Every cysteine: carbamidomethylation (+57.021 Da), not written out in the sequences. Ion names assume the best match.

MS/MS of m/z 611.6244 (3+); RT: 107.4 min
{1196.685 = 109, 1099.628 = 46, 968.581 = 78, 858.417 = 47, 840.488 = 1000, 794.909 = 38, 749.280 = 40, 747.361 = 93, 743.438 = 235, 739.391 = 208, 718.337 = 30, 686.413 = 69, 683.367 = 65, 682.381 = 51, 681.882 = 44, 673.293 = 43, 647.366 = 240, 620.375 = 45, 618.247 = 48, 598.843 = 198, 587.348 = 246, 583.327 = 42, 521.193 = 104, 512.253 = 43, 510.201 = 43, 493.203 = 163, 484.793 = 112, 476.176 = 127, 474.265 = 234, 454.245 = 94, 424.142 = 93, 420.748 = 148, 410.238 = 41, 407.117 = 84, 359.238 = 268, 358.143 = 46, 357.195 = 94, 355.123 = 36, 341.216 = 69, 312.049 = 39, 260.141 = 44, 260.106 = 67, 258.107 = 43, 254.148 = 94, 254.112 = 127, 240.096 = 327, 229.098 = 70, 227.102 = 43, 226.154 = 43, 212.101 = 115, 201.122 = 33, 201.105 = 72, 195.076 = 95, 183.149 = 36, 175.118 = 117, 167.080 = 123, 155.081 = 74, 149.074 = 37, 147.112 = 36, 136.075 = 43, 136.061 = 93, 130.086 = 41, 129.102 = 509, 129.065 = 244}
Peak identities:
155.081  internal PG
175.118  y1
201.105  internal PM-CO
226.154  internal KP
229.098  internal PM
240.096  b2-H2O
254.148  internal PGV
258.107  b2
260.141  internal MK
355.123  b3-H2O
357.195  internal PMK
359.238  y3
420.748  y8^2+
454.245  internal PPMK
474.265  y4
484.793  y9^2+
587.348  y5
598.843  y11^2+
647.366  y12^2+
681.882  y13-H3PO4^2+
682.381  y13-H3PO4^2+ isotope
686.413  y6
739.391  y14-H3PO4^2+
743.438  y7
840.488  y8
968.581  y9
1099.628  y10
1196.685  y11
Plausible peptides:
1. EQDS(ph)PPMKPGVLDAIR [99%]
Molecular formula: C75H126N21O28PS; Error: -1.4 ppm; Backbone bonds with an ion: 12 of 15; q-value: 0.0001; Protein's organism: Rattus norvegicus; Stretches of unproven order: E1-Q2, D3-S4, A14-I15

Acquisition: Species listed for the study: Macaca mulatta and Rattus norvegicus. The peptides result from digestion with trypsin. The instrument used was Q Exactive.